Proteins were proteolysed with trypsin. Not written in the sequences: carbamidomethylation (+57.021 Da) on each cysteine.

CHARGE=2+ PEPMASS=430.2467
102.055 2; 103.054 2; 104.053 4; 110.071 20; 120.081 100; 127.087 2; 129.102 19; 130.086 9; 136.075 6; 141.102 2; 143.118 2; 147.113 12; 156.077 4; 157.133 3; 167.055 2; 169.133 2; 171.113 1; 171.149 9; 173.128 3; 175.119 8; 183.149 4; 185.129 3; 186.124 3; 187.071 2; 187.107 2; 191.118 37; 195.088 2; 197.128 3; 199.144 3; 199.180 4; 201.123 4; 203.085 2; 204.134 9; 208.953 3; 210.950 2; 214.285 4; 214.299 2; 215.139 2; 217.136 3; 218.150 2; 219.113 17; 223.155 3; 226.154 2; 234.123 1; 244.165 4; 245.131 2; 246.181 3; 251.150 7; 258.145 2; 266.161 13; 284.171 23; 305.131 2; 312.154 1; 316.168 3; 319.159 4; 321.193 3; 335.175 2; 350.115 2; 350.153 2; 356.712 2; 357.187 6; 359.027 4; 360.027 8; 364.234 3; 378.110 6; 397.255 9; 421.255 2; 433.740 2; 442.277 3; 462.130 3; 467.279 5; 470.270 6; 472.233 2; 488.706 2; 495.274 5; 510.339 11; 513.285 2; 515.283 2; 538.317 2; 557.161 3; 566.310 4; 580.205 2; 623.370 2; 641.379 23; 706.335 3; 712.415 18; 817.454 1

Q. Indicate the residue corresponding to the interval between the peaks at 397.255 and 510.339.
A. Measured gap 113.084 versus residue mass 113.084: a match to leucine or isoleucine (L/I).

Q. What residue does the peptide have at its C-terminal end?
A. That is lysine (K).

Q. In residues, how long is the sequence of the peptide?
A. Length: 7 residues.

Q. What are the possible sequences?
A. FAMLLHK
Assignment confidence: 99%

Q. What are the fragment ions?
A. 120.08 immonium F; 191.12 a2; 641.38 y5; 284.17 y2; 110.07 immonium H; 129.10 y1-H2O; 712.42 y6; 219.11 b2; 266.16 y2-H2O; 147.11 y1; 510.34 y4; 130.09 y1-NH3; 397.26 y3; 251.15 internal LH; 495.27 internal MLLH; 104.05 immonium M; 364.23 internal LLH; 217.14 internal ML-CO; 316.17 internal AML; 321.19 y5 2+; 223.16 internal LH-CO; 203.09 internal AM; 350.15 b3; 356.71 y6 2+; 245.13 internal ML

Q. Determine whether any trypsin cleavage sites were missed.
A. No site was missed.